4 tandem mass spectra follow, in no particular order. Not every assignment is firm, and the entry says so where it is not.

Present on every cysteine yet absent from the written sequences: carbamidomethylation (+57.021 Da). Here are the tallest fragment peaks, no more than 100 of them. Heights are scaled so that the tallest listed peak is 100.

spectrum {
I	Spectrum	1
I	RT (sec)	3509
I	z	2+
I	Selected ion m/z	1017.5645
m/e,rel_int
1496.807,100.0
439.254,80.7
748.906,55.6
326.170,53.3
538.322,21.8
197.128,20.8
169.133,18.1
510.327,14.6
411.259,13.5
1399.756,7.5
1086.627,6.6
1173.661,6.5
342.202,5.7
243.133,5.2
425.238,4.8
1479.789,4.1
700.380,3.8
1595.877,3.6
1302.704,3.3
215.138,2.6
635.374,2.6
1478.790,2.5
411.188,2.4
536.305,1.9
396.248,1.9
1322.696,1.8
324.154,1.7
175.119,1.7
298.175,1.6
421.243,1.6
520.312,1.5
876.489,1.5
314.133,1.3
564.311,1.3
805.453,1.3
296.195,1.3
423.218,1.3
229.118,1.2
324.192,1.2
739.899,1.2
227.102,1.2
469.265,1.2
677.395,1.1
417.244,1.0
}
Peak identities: 169.133 a2, 175.119 y1, 197.128 b2, 215.138 internal EL-28, 227.102 internal PE, 229.118 internal VE, 243.133 internal EL, 298.175 a3, 314.133 internal PES, 324.154 internal PPE, 324.192 internal VEL-18, 326.170 b3, 342.202 internal VEL, 411.188 internal PPES, 411.259 a4, 417.244 y3, 421.243 b4-18, 439.254 b4, 510.327 a5, 520.312 b5-18, 538.322 b5, 564.311 y4, 635.374 b6, 677.395 y5, 700.380 y12^2+, 739.899 y13-18^2+, 748.906 y13^2+, 805.453 y6, 876.489 y7, 1086.627 y9, 1173.661 y10, 1302.704 y11, 1399.756 y12, 1478.790 y13-18, 1479.789 y13-17, 1496.807 y13, 1595.877 y14
Candidate: PVELVPPESPLAQLFLER
Reliability: near certain
Alternative assignments: nothing close
Mods: none; Intensity explained: 97%; Organism: Homo sapiens; Measured neutral mass: 2033.114 Da; Order not shown by the fragments: P1-V2, P10-L11, L16-E17

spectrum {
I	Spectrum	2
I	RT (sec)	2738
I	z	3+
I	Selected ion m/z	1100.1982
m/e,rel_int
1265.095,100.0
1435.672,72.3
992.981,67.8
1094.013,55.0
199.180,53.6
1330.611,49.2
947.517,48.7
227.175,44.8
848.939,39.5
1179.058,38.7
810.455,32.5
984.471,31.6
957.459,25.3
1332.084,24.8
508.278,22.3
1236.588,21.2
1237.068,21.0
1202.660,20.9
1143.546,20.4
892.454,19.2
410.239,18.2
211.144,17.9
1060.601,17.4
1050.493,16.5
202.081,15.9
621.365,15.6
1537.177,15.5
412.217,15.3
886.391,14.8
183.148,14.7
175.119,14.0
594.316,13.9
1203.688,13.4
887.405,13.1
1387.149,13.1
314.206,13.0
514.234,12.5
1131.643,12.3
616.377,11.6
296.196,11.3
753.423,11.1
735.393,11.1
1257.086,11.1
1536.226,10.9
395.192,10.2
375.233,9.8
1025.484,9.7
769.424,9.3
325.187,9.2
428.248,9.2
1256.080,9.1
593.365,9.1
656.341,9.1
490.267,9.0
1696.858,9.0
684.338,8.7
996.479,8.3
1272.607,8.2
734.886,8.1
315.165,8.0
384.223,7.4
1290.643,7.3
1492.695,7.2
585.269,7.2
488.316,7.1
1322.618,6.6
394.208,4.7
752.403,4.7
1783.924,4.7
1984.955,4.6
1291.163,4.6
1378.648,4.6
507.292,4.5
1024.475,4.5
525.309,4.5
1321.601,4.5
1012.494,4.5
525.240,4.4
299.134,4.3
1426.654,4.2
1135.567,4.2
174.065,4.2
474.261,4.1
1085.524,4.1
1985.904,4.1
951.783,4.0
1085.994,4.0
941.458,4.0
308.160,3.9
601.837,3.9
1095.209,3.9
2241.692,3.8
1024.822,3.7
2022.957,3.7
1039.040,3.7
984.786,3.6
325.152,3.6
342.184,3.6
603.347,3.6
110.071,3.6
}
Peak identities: 110.071 H immonium, 175.119 y1, 183.148 internal PL-28, 199.180 a2, 202.081 internal SN, 211.144 internal PL, 227.175 b2, 296.196 b3-18, 299.134 internal SNP, 314.206 b3, 315.165 internal LSN, 325.187 internal NPL, 375.233 y3, 410.239 b4-18, 412.217 internal LSNP, 428.248 b4, 474.261 y8^2+, 488.316 y4, 507.292 b5-18, 508.278 b5-17, 525.309 b5, 601.837 y11^2+, 616.377 y5, 621.365 b6-17, 734.886 y13^2+, 735.393 y13^2+ M+1, 753.423 y6, 810.455 y7, 848.939 y15^2+, 892.454 y16^2+, 947.517 y8, 957.459 b9, 984.471 b18^2+, 1024.822 y28^3+, 1060.601 y9, 1131.643 y10, 1202.660 y11, 1236.588 b23-17^2+, 1265.095 b24-17^2+, 1322.618 y24-17^2+, 1378.648 y25-18^2+, 1696.858 y15, 1783.924 y16
Candidate: LLSNPLM[Oxidation]GDAVSDWSPMHEAAIHGHQLSLR
Reliability: likely
Alternative assignments: LLSNPLMGDAVSDW[Oxidation]SPMHEAAIHGHQLSLR - long shot
Localization is not certain.
Organism: Homo sapiens; Measured neutral mass: 3297.573 Da

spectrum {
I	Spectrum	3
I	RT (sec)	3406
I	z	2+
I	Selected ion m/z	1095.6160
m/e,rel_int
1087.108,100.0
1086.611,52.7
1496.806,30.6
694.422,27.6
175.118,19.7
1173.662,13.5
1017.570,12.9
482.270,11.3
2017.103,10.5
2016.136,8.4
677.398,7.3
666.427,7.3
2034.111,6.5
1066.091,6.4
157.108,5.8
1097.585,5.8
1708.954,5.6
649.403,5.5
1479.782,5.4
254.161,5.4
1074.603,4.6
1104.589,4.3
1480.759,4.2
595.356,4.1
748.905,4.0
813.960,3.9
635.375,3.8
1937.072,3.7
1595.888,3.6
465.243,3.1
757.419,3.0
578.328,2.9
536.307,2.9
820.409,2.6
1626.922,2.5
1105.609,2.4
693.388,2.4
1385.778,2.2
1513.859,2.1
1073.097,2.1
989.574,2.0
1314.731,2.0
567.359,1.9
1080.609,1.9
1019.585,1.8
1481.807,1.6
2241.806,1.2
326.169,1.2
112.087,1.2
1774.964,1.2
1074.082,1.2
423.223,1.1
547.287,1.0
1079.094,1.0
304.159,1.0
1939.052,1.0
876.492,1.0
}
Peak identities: 112.087 R-17 immonium, 157.108 y1-18, 175.118 y1, 254.161 b2, 304.159 y2, 326.169 internal PVE, 423.223 internal VPPE, 465.243 b4-17, 482.270 b4, 547.287 y4-17, 567.359 a5, 578.328 b5-17, 595.356 b5, 635.375 internal PVELVP, 666.427 a6, 677.398 y5, 693.388 b13^2+, 694.422 b6, 748.905 y13^2+, 757.419 b14^2+, 813.960 b15^2+, 876.492 y7, 989.574 y8, 1017.570 b9, 1086.611 y9, 1087.108 parent-17^2+, 1104.589 b10, 1173.662 y10, 1314.731 b12, 1385.778 b13, 1479.782 y13-17, 1496.806 y13, 1595.888 y14, 1626.922 b15, 1708.954 y15, 1937.072 y17, 2016.136 b18, 2017.103 y18-17, 2034.111 y18
Candidate: RPVELVPPESPLAQLFLER
Reliability: near certain
Alternative assignments: nothing close
Mods: none; Intensity explained: 89%; Organism: Homo sapiens; Measured neutral mass: 2189.217 Da; Order not shown by the fragments: V3-E4, P7-E9, F16-L17

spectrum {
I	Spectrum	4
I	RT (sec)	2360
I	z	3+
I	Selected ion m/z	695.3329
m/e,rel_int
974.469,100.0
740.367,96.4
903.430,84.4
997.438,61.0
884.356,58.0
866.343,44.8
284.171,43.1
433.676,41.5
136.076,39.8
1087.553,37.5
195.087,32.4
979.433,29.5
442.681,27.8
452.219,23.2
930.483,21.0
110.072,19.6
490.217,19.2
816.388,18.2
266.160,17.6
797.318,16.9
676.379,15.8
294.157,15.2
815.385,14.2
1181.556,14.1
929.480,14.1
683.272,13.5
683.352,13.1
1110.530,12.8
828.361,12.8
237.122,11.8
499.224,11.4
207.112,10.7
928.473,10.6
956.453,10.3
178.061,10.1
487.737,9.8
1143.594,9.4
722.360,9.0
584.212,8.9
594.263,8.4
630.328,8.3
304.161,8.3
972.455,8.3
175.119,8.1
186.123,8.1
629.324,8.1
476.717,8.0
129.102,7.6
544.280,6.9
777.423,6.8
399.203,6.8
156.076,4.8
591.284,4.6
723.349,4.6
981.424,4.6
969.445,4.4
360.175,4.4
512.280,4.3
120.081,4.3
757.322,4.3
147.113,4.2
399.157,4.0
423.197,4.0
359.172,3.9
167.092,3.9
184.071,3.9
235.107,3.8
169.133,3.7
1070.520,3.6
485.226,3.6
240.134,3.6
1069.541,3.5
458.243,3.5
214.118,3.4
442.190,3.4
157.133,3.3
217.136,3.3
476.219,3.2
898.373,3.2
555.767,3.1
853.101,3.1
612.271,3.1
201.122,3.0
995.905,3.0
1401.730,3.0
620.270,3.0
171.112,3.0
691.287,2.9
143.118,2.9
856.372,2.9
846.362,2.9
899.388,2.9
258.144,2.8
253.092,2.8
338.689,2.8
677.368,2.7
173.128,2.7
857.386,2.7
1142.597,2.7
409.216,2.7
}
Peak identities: 110.072 H immonium, 129.102 y1-18, 136.076 Y immonium, 147.113 y1, 167.092 a2, 173.128 internal SL-28, 195.087 b2, 201.122 internal SL, 207.112 internal AY-28, 235.107 internal AY, 253.092 internal DH, 266.160 a3, 284.171 y2, 294.157 b3, 423.197 b4, 433.676 b8-18^2+, 442.681 b8^2+, 452.219 y8^2+, 487.737 y9^2+, 490.217 b9-18^2+, 499.224 b9^2+, 512.280 y4, 544.280 y10^2+, 555.767 b10^2+, 591.284 b11^2+, 683.352 y6, 722.360 y7-18, 740.367 y7, 797.318 b7, 866.343 b8-18, 884.356 b8, 903.430 y8, 956.453 y9-18, 969.445 b18^2+, 974.469 y9, 979.433 b9-18, 997.438 b9, 1069.541 y10-18, 1070.520 y10-17, 1087.553 y10, 1110.530 b10, 1181.556 b11
Candidate: GHVECVN[Deamidated]SLIAYGGNIDHK
Reliability: near certain
Alternative assignments: nothing close
Mods: deamidation on N7; Intensity explained: 73%; Organism: Homo sapiens; Measured neutral mass: 2082.977 Da; Order not shown by the fragments: G1-H2, C5-N7, G14-N15, I16-D17

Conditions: Sampled organism(s): Homo sapiens. The protein sample was treated with trypsin for digestion. Ions fragmented via HCD.